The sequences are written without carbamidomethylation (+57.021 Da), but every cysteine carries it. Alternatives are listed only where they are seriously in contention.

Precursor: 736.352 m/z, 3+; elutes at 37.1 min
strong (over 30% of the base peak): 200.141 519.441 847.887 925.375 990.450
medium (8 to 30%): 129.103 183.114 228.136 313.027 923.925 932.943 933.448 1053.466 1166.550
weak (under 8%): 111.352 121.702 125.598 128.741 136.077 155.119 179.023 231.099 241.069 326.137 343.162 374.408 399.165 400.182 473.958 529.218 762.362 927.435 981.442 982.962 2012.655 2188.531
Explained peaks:
m/z 399.17: y3 +HQD
m/z 925.38: y8
m/z 1053.47: y9 +K
m/z 1166.55: y10 +I
m/z 847.89: y15++
m/z 932.94: y17++ +GI
m/z 990.45: y18++ +D
m/z 228.14: b2 +NI
m/z 343.16: b3 +D
m/z 400.18: b4 +G
m/z 981.44: y18-H2O++
m/z 326.14: b3-NH3
m/z 200.14: a2
m/z 933.45: y17++ M+1
Putative IDs:
1. NIDGIGDQEVIKPENGEHQD 90%
Formula: C91H143N27O37; Matched intensity: 68%; Cleavages seen: 8 of 19; Source protein: Putative E3 ubiquitin-protein ligase UBR7 (UBR7, Q8N806); Protein positions: 214-233; Organism: Homo sapiens; Order not shown by the fragments: N1-I2, G6-V10, P13-E17, H18-D20

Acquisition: This one is from Homo sapiens. Fragmentation | HCD.